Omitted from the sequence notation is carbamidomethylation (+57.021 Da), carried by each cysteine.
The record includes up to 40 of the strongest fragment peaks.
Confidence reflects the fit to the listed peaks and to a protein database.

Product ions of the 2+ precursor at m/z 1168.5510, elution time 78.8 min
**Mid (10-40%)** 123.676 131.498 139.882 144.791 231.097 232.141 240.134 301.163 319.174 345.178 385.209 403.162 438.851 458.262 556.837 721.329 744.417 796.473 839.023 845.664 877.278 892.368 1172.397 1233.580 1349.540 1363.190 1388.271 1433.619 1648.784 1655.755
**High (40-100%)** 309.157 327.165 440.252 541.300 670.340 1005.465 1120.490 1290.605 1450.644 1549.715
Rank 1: (carb)-ITSLTEVVCGLDLCNQGNSGR (99%)
Formula: C93H158N30O36S2
Calculated mass: 2335.0896 Da
Intensity explained: 64%
Protein: Urokinase plasminogen activator surface receptor (PLAUR, Q03405)
Residues: 85-105
Protein's organism: Homo sapiens
Labelled peaks:
* 232.141 = y2
* 240.134 = b2-H2O
* 301.163 = y3-H2O
* 319.174 = y3
* 327.165 = b3-H2O
* 345.178 = b3
* 440.252 = b4-H2O
* 458.262 = b4
* 541.300 = b5-H2O
* 670.340 = b6-H2O
* 892.368 = y8
* 1005.465 = y9
* 1120.490 = y10
* 1233.580 = y11
* 1290.605 = y12
* 1433.619 = y13-NH3
* 1450.644 = y13
* 1549.715 = y14
* 1648.784 = y15

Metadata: The sample was sourced from Homo sapiens. Sample conditions: clinical group: histologically normal; time: adult; material: monocytes; extract: basic reversed-phase peptide fractionation; method: basic reversed-phase fractionation, LTQ Orbitrap Elite; fraction: 03. Cleavage enzyme: trypsin. The spectra were recorded with HCD fragmentation.